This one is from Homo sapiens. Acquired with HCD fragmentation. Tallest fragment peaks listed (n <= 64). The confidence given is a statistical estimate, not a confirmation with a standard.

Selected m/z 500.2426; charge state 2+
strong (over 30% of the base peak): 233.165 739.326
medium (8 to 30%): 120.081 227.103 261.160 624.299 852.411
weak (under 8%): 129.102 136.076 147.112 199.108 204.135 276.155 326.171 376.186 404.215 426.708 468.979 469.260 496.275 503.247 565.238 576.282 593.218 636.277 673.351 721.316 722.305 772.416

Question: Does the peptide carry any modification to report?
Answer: Yes. Reportable: deamidation on N3.

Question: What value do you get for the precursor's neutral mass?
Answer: Using (m/z − 1.00728) × 2, the mass is 998.471 Da.

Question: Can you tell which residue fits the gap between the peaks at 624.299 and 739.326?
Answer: Delta = 115.027; match: asparagine (N) with deamidation (residue mass 115.027).

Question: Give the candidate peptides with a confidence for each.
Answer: FIN(deam)GYQEK
Confidence: 99%

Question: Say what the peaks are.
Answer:
739.33	y6
233.17	a2
120.08	immonium F
261.16	b2
624.30	y5
852.41	y7
376.19	b3
136.08	immonium Y
721.32	y6-H2O
404.22	y3
722.31	y6-NH3
129.10	y1-H2O
147.11	y1
276.16	y2
426.71	y7++
Likely also present: PEVGIPSDGK/2 at m/z 499.76, with y2 204.14, b2 227.10, b3 326.17, b5 496.28, y5 503.25, y7 673.35, y8 772.42